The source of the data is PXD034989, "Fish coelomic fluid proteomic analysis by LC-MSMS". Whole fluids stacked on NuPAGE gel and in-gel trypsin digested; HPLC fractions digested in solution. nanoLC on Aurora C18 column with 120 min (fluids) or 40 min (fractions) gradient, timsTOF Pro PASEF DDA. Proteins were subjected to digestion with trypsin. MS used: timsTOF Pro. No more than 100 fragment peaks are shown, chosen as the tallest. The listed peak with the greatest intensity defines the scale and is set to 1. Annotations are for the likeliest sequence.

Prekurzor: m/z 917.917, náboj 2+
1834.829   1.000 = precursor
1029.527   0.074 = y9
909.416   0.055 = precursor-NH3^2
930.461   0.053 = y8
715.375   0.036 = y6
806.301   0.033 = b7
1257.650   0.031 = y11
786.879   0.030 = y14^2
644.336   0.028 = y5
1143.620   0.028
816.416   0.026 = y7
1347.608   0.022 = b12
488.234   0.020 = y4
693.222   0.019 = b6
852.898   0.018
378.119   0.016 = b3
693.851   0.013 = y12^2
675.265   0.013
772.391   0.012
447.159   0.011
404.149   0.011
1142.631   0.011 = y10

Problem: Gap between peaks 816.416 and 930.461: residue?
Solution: Subtraction gives 114.045, which matches the residue mass of asparagine (N) (114.043).

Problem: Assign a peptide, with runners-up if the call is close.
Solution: MMDAEDIVNTARPDEK
Match probability: 0.99

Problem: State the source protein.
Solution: Alpha-actinin-4 (GSONMT00028424001, A0A060WKF1, Oncorhynchus mykiss), residues 231 to 246 (shared; other genes: 6).

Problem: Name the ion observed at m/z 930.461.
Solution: The m/z 930.461 peak is y8, meaning the last 8 residues (NTARPDEK), charge 1+.